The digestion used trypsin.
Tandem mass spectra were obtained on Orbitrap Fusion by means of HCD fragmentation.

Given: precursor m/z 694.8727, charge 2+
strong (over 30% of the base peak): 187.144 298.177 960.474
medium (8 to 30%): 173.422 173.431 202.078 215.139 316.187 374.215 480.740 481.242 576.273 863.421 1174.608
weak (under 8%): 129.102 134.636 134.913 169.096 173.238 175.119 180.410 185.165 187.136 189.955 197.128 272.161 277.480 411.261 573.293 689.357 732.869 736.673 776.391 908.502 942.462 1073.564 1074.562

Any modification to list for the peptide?
No.

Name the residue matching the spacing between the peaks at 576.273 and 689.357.
A residue mass of 113.084, that of leucine or isoleucine (L/I), matches the observed gap of 113.084.

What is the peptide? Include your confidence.
TITLPSSISDQAR [very strong, 99%]

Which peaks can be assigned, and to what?
- y(1)+, 175.119
- a(2)+, 187.144
- b(2)-H2O+, 197.128
- b(2)+, 215.139
- b(3)-H2O+, 298.177
- b(3)+, 316.187
- y(3)+, 374.215
- b(4)-H2O+, 411.261
- y(9)++, 480.740
- y(9)++ M+1, 481.242
- y(5)+, 576.273
- y(6)+, 689.357
- y(7)+, 776.391
- y(8)+, 863.421
- y(9)-H2O+, 942.462
- y(9)+, 960.474
- y(10)+, 1073.564
- y(10)+ M+1, 1074.562
- y(11)+, 1174.608

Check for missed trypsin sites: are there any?
There are none.

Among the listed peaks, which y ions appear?
y1, y3, y5, y6, y7, y8, y9, y10 and y11.

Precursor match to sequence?
We calculate m/z 694.8726, so the error is +0.1 ppm.

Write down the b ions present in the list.
b2 and b3.